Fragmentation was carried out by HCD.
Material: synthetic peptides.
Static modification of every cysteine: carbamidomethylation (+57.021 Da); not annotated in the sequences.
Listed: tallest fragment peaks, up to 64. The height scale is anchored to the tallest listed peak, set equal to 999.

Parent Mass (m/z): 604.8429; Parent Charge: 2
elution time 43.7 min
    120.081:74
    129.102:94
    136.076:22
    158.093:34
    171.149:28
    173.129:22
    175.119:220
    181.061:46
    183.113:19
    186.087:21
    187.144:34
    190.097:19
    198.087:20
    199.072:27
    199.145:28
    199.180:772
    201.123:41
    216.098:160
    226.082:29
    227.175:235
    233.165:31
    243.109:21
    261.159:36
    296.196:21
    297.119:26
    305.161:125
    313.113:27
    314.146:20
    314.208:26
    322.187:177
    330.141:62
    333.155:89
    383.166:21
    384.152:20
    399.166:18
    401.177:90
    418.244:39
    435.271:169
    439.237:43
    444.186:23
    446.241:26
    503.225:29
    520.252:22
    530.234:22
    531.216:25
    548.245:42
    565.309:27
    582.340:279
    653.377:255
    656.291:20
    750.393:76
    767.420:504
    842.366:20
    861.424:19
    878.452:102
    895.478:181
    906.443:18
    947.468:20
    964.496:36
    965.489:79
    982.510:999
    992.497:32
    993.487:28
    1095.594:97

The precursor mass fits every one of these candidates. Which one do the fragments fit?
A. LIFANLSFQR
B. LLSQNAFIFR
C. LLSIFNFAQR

Pick B, LLSQNAFIFR. b and y ion matches: 4 for A, 11 for B and 6 for C.

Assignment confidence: 0.99
Peak labels:
120.081 → immonium F
158.093 → y1-NH3
173.129 → LS-CO internal
175.119 → y1
183.113 → LS-H2O internal
186.087 → NA internal
198.087 → SQ-H2O internal
199.180 → a2
201.123 → LS internal
216.098 → SQ internal
227.175 → b2
233.165 → FI-CO internal
243.109 → QN internal
261.159 → FI internal
296.196 → b3-H2O
305.161 → y2-NH3
314.146 → QNA internal
314.208 → b3
322.187 → y2
330.141 → SQN internal
333.155 → NAF internal
401.177 → SQNA internal
418.244 → y3-NH3
435.271 → y3
446.241 → NAFI internal
565.309 → y4-NH3
582.340 → y4
653.377 → y5
750.393 → y6-NH3
767.420 → y6
878.452 → y7-NH3
895.478 → y7
964.496 → y8-H2O
965.489 → y8-NH3
982.510 → y8
1095.594 → y9